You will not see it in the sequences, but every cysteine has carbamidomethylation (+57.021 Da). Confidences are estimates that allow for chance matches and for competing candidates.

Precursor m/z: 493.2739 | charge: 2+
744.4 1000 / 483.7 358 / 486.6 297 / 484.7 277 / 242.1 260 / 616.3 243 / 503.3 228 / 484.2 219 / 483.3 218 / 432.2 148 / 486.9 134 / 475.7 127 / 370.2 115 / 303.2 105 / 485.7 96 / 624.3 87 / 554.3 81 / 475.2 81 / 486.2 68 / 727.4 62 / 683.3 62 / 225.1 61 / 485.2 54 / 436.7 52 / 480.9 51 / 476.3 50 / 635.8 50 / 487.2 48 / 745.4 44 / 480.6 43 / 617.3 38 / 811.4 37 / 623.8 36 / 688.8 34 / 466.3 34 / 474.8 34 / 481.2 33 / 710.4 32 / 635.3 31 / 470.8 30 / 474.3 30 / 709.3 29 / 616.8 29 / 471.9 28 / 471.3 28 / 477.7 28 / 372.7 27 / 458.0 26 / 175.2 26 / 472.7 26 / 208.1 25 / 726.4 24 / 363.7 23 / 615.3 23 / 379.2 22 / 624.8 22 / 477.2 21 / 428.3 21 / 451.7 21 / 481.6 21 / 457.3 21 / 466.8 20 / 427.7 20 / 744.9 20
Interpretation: LQQLAEQR - 0.99
Mods: none
Molecular formula: C41H72N14O14
Mass error: -2.0 ppm
Intensity explained: 53%
Cleavages seen: 6 of 7
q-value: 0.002
Observed mass: 984.533 Da
Ion assignments: 175.2 y1+ | 225.1 b2-NH3+ | 242.1 b2+ | 303.2 y2+ | 370.2 b3+ | 432.2 y3+ | 466.3 b4-NH3+ | 483.3 b4+ | 484.2 precursor-H2O++ | 486.2 y4-NH3+ | 503.3 y4+ | 554.3 b5+ | 616.3 y5+ | 683.3 b6+ | 726.4 y6-H2O+ | 727.4 y6-NH3+ | 744.4 y6+ | 811.4 b7+

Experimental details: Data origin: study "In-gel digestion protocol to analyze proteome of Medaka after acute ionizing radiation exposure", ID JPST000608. The digestion used trypsin. Expect fragment mass errors of up to 0.5 m/z.